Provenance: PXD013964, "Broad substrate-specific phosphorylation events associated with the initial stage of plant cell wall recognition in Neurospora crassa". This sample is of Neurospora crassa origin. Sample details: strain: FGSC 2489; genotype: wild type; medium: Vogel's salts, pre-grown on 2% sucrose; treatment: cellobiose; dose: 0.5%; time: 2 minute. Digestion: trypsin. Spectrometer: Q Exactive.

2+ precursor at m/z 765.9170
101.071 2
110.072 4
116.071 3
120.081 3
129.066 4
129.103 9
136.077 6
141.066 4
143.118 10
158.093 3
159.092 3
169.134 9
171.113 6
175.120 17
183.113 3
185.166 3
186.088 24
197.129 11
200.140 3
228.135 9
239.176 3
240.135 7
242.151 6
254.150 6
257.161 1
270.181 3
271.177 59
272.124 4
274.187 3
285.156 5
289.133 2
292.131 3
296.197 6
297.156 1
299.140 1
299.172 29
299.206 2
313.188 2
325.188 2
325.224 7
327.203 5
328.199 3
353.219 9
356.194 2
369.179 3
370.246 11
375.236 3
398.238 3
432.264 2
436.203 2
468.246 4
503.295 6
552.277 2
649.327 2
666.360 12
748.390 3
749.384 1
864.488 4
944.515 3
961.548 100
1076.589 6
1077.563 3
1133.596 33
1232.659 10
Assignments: 175.120 -> y1 | 274.187 -> y2 | 375.236 -> y3 | 503.295 -> y4 | 666.360 -> y5 | 864.488 -> y7 | 961.548 -> y8 | 1076.589 -> y9 | 1133.596 -> y10 | 1232.659 -> y11 | 129.066 -> b2 | 186.088 -> b3 | 299.172 -> b4 | 398.238 -> b5 | 257.161 -> y2-NH3 | 944.515 -> y8-NH3 | 552.277 -> b7-H2O | 649.327 -> b8-H2O | 748.390 -> b9-H2O | 101.071 -> a2 | 158.093 -> a3 | 271.177 -> a4 | 370.246 -> a5 | 143.118 -> GL-CO internal | 169.134 -> PV-CO internal | 171.113 -> GL internal | 197.129 -> PV internal | 228.135 -> GGL internal | 270.181 -> GLV internal | 272.124 -> VGD internal | 292.131 -> YQ internal | 296.197 -> PVV internal | 327.203 -> GGLV internal | 369.179 -> VGDP internal | 136.077 -> Imm-Y
Suggested sequence: AGGLVGDPVVYQTVR, firm
Monoisotopic mass: 1529.8202 Da | Explained intensity: 80% | Backbone bonds with an ion: 12 of 14 | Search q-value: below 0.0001 | From protein: Elongation factor 3 (NCU09903, Q7S0E4) | Protein positions: 390-404 | Neutral mass: 1529.819 Da | Residues the ladder does not order: A1-G2